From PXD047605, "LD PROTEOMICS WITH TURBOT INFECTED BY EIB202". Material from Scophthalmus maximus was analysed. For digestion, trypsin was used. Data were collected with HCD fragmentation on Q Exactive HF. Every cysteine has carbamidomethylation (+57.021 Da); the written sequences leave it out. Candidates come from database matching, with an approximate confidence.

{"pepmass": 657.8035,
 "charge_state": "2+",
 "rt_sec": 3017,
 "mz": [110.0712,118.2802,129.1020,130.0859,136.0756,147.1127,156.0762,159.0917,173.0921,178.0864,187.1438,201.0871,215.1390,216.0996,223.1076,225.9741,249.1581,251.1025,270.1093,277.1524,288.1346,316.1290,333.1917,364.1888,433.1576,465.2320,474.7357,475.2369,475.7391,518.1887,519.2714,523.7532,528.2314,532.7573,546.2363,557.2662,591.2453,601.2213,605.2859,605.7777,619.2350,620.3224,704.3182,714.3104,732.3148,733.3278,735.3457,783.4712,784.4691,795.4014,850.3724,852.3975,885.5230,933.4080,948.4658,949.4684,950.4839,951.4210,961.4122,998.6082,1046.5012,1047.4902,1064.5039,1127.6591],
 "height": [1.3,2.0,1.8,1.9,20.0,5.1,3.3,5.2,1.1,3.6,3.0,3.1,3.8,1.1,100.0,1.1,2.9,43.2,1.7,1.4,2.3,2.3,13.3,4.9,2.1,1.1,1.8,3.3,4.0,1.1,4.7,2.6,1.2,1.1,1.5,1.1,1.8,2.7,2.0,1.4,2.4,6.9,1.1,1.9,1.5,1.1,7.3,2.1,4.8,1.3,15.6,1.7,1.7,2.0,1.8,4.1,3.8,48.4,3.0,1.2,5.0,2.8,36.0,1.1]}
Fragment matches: 147.1127 (y1); 333.1917 (y2); 519.2714 (y3); 620.3224 (y4); 735.3457 (y5); 850.3724 (y6); 951.4210 (y7); 1064.5039 (y8); 532.7573 (y8^2); 251.1025 (b2); 364.1888 (b3); 465.2320 (b4); 129.1020 (y1-H2O); 130.0859 (y1-NH3); 933.4080 (y7-H2O); 1046.5012 (y8-H2O); 523.7532 (y8-H2O^2); 605.2859 (y9-H2O^2); 605.7777 (y9-NH3^2); 223.1076 (a2); 187.1438 (int. LT-CO); 215.1390 (int. LT); 249.1581 (int. YL-CO); 277.1524 (int. YL); 288.1346 (int. TW); 433.1576 (int. TDDT); 518.1887 (int. DDTW); 136.0756 (immonium Y); 159.0917 (immonium W)
Peptide call: SYLTDDTWWK
Match probability: 99%
Modified residues: none
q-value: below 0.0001
Observed mass: 1313.592 Da